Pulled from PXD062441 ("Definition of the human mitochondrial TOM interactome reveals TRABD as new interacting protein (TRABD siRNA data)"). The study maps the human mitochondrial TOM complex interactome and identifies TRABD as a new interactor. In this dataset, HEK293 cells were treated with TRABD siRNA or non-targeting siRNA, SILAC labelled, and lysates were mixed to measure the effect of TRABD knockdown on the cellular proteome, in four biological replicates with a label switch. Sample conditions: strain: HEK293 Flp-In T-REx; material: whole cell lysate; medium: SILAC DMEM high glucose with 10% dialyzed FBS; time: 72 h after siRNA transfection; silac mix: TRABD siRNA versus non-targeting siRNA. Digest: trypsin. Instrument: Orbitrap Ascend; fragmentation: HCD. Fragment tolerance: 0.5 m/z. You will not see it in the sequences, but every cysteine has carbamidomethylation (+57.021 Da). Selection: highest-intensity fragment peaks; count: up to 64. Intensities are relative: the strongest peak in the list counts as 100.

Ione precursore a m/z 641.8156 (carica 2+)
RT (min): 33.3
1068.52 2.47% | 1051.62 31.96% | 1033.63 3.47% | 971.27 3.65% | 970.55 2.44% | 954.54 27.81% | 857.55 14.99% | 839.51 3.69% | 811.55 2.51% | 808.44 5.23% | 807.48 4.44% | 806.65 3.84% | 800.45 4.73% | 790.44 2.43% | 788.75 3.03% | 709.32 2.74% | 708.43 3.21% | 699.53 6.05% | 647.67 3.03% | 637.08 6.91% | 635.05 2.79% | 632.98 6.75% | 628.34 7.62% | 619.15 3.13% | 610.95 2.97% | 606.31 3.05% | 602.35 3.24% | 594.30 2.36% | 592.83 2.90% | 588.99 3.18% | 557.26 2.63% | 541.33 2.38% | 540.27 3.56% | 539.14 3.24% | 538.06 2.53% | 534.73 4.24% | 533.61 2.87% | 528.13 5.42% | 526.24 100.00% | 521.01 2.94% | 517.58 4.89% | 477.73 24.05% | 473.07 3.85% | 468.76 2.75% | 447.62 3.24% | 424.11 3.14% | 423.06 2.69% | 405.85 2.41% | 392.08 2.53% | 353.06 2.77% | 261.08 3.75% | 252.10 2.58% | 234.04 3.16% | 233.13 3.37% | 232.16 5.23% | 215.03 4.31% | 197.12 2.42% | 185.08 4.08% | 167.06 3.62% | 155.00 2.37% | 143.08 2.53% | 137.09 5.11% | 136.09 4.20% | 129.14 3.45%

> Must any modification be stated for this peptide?
Modified: yes (a heavy SILAC label on R12).

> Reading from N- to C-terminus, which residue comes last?
Arginine, i.e. R.

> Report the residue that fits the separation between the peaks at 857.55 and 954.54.
Gap: 96.99 | Match: proline (P) | Residue mass: 97.05

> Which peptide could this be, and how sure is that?
ACPPGTAACLVR(+10.01)
Assignment confidence: almost certain, 99%

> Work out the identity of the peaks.
185.08,y1 +R(+10.01)
557.26,y4 +CLV
628.34,y5 +A
800.45,y7 +TA
857.55,y8 +G
954.54,y9 +P
477.73,y9^2
1051.62,y10 +P
526.24,y10^2
232.16,b2 +AC
839.51,y8-18
1033.63,y10-18
708.43,b8-18

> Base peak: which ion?
m/z 526.24 represents y10^2, namely the last 10 residues (PPGTAACLVR), charge 2+.

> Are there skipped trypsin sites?
No site was missed.

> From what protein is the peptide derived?
Cation-independent mannose-6-phosphate receptor (IGF2R, P11717), residues 227 to 238.